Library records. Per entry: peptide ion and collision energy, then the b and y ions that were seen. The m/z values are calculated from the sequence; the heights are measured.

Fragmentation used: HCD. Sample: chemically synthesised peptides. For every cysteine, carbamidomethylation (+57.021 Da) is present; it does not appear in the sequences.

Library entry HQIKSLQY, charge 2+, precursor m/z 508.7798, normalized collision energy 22
879.493|48% [y7]
835.478|8% [b7]
751.435|58% [y6]
707.420|20% [b6]
638.351|13% [y5]
594.336|4% [b5]
510.256|4% [y4]
507.304|9% [b4]
440.250|10% [y7²⁺]
423.224|4% [y3]
418.243|100% [b7²⁺]
379.209|19% [b3]
354.214|3% [b6²⁺]
310.140|23% [y2]
266.125|58% [b2]
182.081|13% [y1]

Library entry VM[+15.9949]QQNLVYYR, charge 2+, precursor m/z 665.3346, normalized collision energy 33
1083.558|100% [y8]
955.500|51% [y7]
827.441|54% [y6]
730.355|7% [b6]
713.398|22% [y5]
617.271|2% [b5]
615.800|5% [y9²⁺]
600.314|44% [y4]
503.228|3% [b4]
501.246|64% [y3]
375.170|8% [b3]
338.182|20% [y2]
247.111|31% [b2]
175.119|22% [y1]

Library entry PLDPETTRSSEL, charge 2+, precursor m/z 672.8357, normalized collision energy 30
1247.611|10% [y11]
1134.527|41% [y10]
1019.500|100% [y9]
922.448|5% [y8]
793.405|10% [y7]
692.357|4% [y6]
607.288|7% [b11²⁺]
591.310|2% [y5]
567.767|5% [y10²⁺]
552.266|2% [b5]
542.767|1% [b10²⁺]
510.254|19% [y9²⁺]
326.171|82% [b3]
211.144|26% [b2]
132.102|2% [y1]

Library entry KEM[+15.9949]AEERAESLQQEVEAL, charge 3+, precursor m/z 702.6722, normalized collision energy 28
1090.483|3% [b9]
987.957|16% [b17²⁺]
952.439|48% [b16²⁺]
887.917|42% [b15²⁺]
838.383|100% [b14²⁺]
773.862|39% [b13²⁺]
709.833|48% [b12²⁺]
688.351|2% [y6]
645.803|26% [b11²⁺]
589.261|6% [b10²⁺]
545.745|3% [b9²⁺]
431.250|2% [y4]
332.182|7% [y3]
258.145|2% [b2]
203.139|27% [y2]
132.102|28% [y1]

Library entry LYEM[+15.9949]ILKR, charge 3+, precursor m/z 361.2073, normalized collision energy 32
805.460|18% [y6]
676.417|32% [y5]
529.382|83% [y4]
484.765|12% [y7²⁺]
416.298|81% [y3]
403.234|15% [y6²⁺]
338.712|12% [y5²⁺]
303.214|47% [y2]
265.195|7% [y4²⁺]
208.653|3% [y3²⁺]
175.119|100% [y1]

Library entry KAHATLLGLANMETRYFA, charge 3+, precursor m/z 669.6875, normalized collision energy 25
1102.499|21% [y9]
1090.637|11% [b11]
1031.462|56% [y8]
976.594|30% [b10]
959.504|14% [b17²⁺]
917.419|45% [y7]
905.557|36% [b9]
904.462|4% [y16²⁺]
885.970|94% [b16²⁺]
804.438|51% [b15²⁺]
800.414|3% [y14²⁺]
792.473|44% [b8]
786.378|99% [y6]
735.451|18% [b7]
726.387|7% [b14²⁺]
675.864|21% [b13²⁺]
657.336|60% [y5]
622.367|14% [b6]
611.342|41% [b12²⁺]
556.288|19% [y4]
551.753|6% [y9²⁺]
545.822|74% [b11²⁺]
516.234|15% [y8²⁺]
509.283|4% [b5]
488.801|100% [b10²⁺]
459.213|11% [y7²⁺]
453.282|99% [b9²⁺]
408.235|7% [b4]
400.187|5% [y3]
396.740|36% [b8²⁺]
368.229|18% [b7²⁺]
337.198|5% [b3]
311.687|5% [b6²⁺]
237.123|42% [y2]
200.139|3% [b2]

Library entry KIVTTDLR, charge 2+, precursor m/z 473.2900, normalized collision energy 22
817.478|55% [y7]
704.394|94% [y6]
658.377|69% [b6]
605.325|26% [y5]
543.350|2% [b5]
504.278|6% [y4]
442.302|2% [b4]
403.230|1% [y3]
341.255|8% [b3]
288.203|100% [y2]
242.186|17% [b2]
175.119|3% [y1]

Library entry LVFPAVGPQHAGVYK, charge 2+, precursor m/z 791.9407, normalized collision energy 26
1370.722|5% [y13]
1223.653|41% [y12]
1126.600|9% [y11]
1055.563|9% [y10]
956.495|34% [y9]
899.473|11% [y8]
685.864|64% [y13²⁺]
684.408|3% [b7]
674.362|3% [y6]
627.386|4% [b6]
612.330|100% [y12²⁺]
537.303|2% [y5]
528.318|5% [b5]
466.266|4% [y4]
360.228|8% [b3]
310.176|4% [y2]
213.160|28% [b2]

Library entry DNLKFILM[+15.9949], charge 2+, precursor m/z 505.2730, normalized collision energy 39
780.469|3% [y6]
731.409|10% [b6]
667.385|9% [y5]
618.325|23% [b5]
539.290|2% [y4]
471.256|6% [b4]
392.221|2% [y3]
343.161|13% [b3]
279.137|33% [y2]
230.077|48% [b2]
166.053|100% [y1]

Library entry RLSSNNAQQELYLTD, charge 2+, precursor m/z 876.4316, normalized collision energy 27
1517.771|11% [b13]
1404.687|41% [b12]
1241.623|55% [b11]
1128.539|37% [b10]
999.497|15% [b9]
881.425|1% [y7]
871.438|24% [b8]
809.913|15% [b14²⁺]
759.389|9% [b13²⁺]
753.367|2% [y6]
743.379|17% [b7]
702.847|34% [b12²⁺]
672.342|11% [b6]
624.324|4% [y5]
621.315|66% [b11²⁺]
564.773|100% [b10²⁺]
558.299|4% [b5]
511.240|9% [y4]
500.252|16% [b9²⁺]
444.257|2% [b4]
436.223|4% [b8²⁺]
372.193|2% [b7²⁺]
357.224|3% [b3]
348.177|18% [y3]
270.192|3% [b2]
235.092|43% [y2]
134.045|1% [y1]

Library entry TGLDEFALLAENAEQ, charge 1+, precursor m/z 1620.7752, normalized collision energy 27
1474.706|25% [b14]
1345.663|75% [b13]
1274.626|21% [b12]
1160.583|41% [b11]
1031.541|61% [b10]
960.504|94% [b9]
958.484|7% [y9]
887.447|13% [y8]
847.420|100% [b8]
774.363|14% [y7]
734.336|40% [b7]
663.298|9% [b6]
661.279|3% [y6]
516.230|6% [b5]
387.187|5% [b4]

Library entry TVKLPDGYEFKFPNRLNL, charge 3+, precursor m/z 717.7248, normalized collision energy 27
1150.578|4% [b10]
1148.657|5% [y9]
1003.509|4% [b9]
1001.589|6% [y8]
976.025|35% [y16²⁺]
911.978|34% [y15²⁺]
873.494|21% [y7]
855.436|100% [y14²⁺]
806.910|4% [y13²⁺]
749.396|12% [y12²⁺]
726.426|36% [y6]
713.374|7% [b12²⁺]
711.404|5% [b7]
574.832|5% [y9²⁺]
501.298|4% [y8²⁺]
442.302|29% [b4]
437.251|4% [y7²⁺]
363.716|3% [y6²⁺]
329.218|7% [b3]
246.145|9% [y2]
201.123|13% [b2]
132.102|10% [y1]